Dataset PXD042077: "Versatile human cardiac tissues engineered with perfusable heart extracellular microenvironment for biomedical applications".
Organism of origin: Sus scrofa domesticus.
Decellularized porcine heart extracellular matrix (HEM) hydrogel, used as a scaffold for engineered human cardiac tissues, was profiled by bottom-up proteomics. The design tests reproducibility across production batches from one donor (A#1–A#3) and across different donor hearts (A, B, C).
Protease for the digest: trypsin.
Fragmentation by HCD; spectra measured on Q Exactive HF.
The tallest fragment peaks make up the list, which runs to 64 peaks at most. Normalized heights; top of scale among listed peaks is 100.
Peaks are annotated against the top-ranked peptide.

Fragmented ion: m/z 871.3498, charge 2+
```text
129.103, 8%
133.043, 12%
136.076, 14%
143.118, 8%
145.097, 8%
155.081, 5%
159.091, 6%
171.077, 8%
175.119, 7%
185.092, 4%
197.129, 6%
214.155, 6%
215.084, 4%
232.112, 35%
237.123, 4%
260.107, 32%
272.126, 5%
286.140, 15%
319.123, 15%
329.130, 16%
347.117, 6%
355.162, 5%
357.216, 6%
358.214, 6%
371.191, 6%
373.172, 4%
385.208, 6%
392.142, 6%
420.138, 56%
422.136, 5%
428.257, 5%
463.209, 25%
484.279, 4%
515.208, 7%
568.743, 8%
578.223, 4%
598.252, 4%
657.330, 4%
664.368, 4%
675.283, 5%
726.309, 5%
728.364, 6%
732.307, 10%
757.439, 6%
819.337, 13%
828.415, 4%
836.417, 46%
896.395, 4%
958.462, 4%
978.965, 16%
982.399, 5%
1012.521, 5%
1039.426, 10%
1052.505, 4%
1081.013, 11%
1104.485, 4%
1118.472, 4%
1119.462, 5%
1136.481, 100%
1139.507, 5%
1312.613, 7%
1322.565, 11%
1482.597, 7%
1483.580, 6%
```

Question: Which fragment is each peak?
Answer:
mz,ion
175.119,y1
463.209,y4
675.283,y6
732.307,y7
819.337,y8
982.399,y9
1039.426,y10
1136.481,y11
568.743,y11(2+)
1322.565,y12
1482.597,y13
260.107,b2
420.138,b3
1118.472,y11-H2O
1119.462,y11-NH3
133.043,a1
232.112,a2
392.142,a3
155.081,PG internal
319.123,C[Carbamidomethyl]W-CO internal
347.117,C[Carbamidomethyl]W internal
136.076,imm Y
159.091,imm W

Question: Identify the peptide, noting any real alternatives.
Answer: C[Carbamidomethyl]VC[Carbamidomethyl]WPGYSGPDC[Carbamidomethyl]GAR (0.99)

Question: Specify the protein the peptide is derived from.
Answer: Tenascin XB (TNXB, K7GRK7), residues 412 to 426 (other genes whose proteins hold it: 11).